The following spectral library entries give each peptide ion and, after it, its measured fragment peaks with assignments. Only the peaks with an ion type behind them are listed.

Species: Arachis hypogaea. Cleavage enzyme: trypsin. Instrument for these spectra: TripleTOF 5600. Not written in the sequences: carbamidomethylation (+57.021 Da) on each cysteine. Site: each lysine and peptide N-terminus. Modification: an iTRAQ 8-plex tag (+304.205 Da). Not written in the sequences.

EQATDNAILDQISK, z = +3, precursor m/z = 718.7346
<pre>
538.348:1.00 "y2"
1034.505:0.77 "b7"
434.253:0.59 "b1"
451.316:0.53 "y1"
562.306:0.43 "b2"
633.344:0.37 "b3"
849.423:0.29 "b5"
1147.586:0.23 "b8"
651.425:0.20 "y3"
305.212:0.19 "whole tag"
762.470:0.15 "y4-NH3"
1016.485:0.12 "b7-H2O"
734.391:0.11 "b4"
894.532:0.09 "y5"
963.463:0.09 "b6"
534.323:0.09 "a2"
</pre>
Match confidence: 0.99

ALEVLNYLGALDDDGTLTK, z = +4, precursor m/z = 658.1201
<pre>
618.387:1.00 "b3"
717.434:0.83 "b4"
136.076:0.83 "imm Y"
451.319:0.77 "y1"
944.570:0.73 "b6"
552.359:0.44 "y2"
305.209:0.38 "whole tag"
830.523:0.30 "b5"
665.450:0.30 "y3"
489.325:0.29 "b2"
242.151:0.22 "int LGA"
1107.630:0.20 "b7"
766.511:0.16 "y4"
</pre>
Match confidence: 0.99

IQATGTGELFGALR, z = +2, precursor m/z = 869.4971
<pre>
418.296:1.00 "b1"
1433.766:0.42 "b12-NH3"
1192.639:0.33 "y12"
175.121:0.29 "y1"
305.211:0.29 "whole tag"
546.364:0.27 "b2"
1121.589:0.26 "y11"
1020.548:0.23 "y10"
1322.724:0.12 "b10"
718.442:0.11 "b4"
963.541:0.11 "y9"
1320.689:0.11 "y13"
589.398:0.10 "a3"
676.424:0.10 "y6"
390.295:0.09 "a1"
416.268:0.09 "y4"
</pre>
Match confidence: 0.99

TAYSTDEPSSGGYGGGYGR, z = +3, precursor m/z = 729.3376
<pre>
930.417:1.00 "y10"
136.076:0.95 "imm Y"
566.265:0.82 "y6"
786.359:0.71 "y8"
640.355:0.64 "b3"
612.367:0.52 "a3"
477.289:0.47 "b2"
1114.495:0.47 "y12"
406.256:0.47 "b1"
459.291:0.38 "b2-H2O"
843.363:0.35 "y9"
1017.433:0.30 "y11"
943.452:0.30 "b6"
449.303:0.30 "a2"
727.396:0.30 "b4"
378.173:0.26 "y3-NH3"
</pre>
Match confidence: 0.99

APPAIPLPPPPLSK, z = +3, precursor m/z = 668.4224
<pre>
376.247:1.00 "b1"
845.543:0.99 "y5"
754.478:0.74 "b5"
305.213:0.49 "whole tag"
520.322:0.48 "y7 2+"
451.312:0.46 "y1"
748.477:0.30 "y4"
942.583:0.26 "y6"
641.388:0.21 "b4"
538.346:0.19 "y2"
</pre>
Match confidence: 0.99